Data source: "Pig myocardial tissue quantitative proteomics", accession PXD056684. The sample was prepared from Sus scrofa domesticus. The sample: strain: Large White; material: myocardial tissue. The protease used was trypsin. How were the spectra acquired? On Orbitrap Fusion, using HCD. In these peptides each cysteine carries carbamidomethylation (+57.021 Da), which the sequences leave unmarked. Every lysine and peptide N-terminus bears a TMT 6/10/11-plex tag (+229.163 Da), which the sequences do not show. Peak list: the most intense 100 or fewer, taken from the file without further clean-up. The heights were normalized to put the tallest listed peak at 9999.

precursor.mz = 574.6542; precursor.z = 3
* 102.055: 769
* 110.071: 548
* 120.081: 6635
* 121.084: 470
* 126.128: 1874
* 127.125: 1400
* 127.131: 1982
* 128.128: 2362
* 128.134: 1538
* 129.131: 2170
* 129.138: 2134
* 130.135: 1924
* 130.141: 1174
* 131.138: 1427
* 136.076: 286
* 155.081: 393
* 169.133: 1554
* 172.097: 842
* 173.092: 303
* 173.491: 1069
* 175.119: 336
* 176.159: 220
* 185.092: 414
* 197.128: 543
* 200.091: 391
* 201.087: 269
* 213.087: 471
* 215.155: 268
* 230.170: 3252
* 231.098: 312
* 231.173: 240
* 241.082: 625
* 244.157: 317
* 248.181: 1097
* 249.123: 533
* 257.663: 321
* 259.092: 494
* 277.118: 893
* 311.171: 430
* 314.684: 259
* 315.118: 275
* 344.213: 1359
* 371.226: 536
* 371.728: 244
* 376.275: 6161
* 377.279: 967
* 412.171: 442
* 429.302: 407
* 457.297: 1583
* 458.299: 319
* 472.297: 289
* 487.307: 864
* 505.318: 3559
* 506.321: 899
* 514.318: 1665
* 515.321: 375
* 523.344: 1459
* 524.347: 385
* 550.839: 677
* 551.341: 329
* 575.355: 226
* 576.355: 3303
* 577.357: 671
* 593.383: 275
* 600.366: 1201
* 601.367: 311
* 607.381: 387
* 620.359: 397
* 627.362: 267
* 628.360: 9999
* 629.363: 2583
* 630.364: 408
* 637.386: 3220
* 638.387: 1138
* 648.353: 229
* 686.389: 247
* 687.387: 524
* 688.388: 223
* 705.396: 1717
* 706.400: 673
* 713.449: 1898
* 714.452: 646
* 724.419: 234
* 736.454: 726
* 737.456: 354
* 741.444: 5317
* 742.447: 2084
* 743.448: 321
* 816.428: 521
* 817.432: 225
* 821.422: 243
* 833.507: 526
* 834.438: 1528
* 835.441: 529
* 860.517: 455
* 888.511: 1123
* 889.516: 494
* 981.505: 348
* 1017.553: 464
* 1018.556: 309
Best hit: NIGNLFEEAEK, probability 99%
PTMs: only the fixed ones
Formula: C71[13C]8H126N16[15N]2O24
Monoisotopic mass: 1720.9401 Da
Precursor mass error: +0.4 ppm
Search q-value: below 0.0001
Observed mass: 1720.941 Da
Annotated peaks: 376.275 is y1+, 505.318 is y2+, 576.355 is y3+, 705.396 is y4+, 834.438 is y5+, 981.505 is y6+, 344.213 is b1+, 457.297 is b2+, 514.318 is b3+, 628.360 is b4+, 741.444 is b5+, 888.511 is b6+, 1017.553 is b7+, 487.307 is y2-H2O+, 244.157 is y2-H2O++, 687.387 is y4-H2O+, 816.428 is y5-H2O+, 724.419 is b5-NH3+, 429.302 is a2+, 600.366 is a4+, 713.449 is a5+, 860.517 is a6+, 173.092 is internal EA-CO, 201.087 is internal EA, 231.098 is internal EE-CO, 241.082 is internal EE-H2O, 249.123 is internal FE-CO, 259.092 is internal EE, 277.118 is internal FE, 102.055 is imm E, 120.081 is imm F, 230.170 is whole tag, 126.128 is reporter, 127.125 is reporter, 127.131 is reporter, 128.128 is reporter, 128.134 is reporter, 129.131 is reporter, 129.138 is reporter, 130.135 is reporter, 130.141 is reporter, 131.138 is reporter, 121.084 is imm F iso1, 231.173 is whole tag iso1, 377.279 is y1+ iso1, 458.299 is b2+ iso1, 506.321 is y2+ iso1, 515.321 is b3+ iso1, 577.357 is y3+ iso1, 601.367 is a4+ iso1, 629.363 is b4+ iso1, 630.364 is b4+ iso2, 688.388 is y4-H2O+ iso1, 706.400 is y4+ iso1, 714.452 is a5+ iso1, 742.447 is b5+ iso1, 743.448 is b5+ iso2, 817.432 is y5-H2O+ iso1, 835.441 is y5+ iso1, 889.516 is b6+ iso1, 1018.556 is b7+ iso1